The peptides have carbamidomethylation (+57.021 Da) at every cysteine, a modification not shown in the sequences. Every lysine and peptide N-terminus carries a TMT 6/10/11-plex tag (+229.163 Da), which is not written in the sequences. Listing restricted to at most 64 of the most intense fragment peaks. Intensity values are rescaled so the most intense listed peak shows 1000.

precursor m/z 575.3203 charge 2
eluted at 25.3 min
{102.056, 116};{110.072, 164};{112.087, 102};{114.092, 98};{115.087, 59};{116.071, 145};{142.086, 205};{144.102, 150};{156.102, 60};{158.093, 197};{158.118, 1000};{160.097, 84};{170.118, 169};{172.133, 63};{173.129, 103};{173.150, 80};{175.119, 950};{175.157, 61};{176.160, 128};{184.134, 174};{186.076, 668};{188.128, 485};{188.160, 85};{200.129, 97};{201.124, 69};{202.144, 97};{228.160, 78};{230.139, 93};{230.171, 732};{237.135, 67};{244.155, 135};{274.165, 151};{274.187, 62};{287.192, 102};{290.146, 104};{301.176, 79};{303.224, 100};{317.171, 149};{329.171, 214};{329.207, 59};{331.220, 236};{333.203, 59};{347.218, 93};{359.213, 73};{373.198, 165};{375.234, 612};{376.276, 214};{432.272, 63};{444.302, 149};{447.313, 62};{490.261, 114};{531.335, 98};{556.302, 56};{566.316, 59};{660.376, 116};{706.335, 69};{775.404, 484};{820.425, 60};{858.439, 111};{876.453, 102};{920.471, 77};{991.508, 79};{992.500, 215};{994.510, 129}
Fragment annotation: 102.056 (Imm-E), 112.087 (Imm-R-NH3), 158.093 (y1-NH3), 175.119 (y1), 230.171 (whole tag), 274.187 (y2), 303.224 (a1), 331.220 (b1), 375.234 (y3), 444.302 (b2), 490.261 (y4), 531.335 (b3), 566.316 (precursor-H2O(2+)), 660.376 (b4), 706.335 (y6), 775.404 (b5), 858.439 (b6-H2O), 876.453 (b6)
Peptide: TLSEDTVR (confidence 0.99)
Modified residues: only the fixed ones
Calculated monoisotopic mass: 1148.6240 Da
Explained intensity: 39%
Cleavages seen: 7 of 7
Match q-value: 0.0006
From protein: Serine/threonine-protein kinase ULK1 (Ulk1, O70405)
Protein's organism: Mus musculus
Neutral mass: 1148.626 Da
Order not fixed by the main ion series: none

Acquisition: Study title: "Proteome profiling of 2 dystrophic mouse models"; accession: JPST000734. Sampled organism(s): Mus musculus. Sample conditions: strain: C57BL/6 background; material: tibialis anterior muscle; health: mixed: healthy and Duchenne muscular dystrophy models; multiplexed genotypes: wild type, mdx, mdx52 (3 mice each); fraction: IEF fraction 37. The protease used was trypsin. The spectra come from Q Exactive, and fragmentation was by HCD.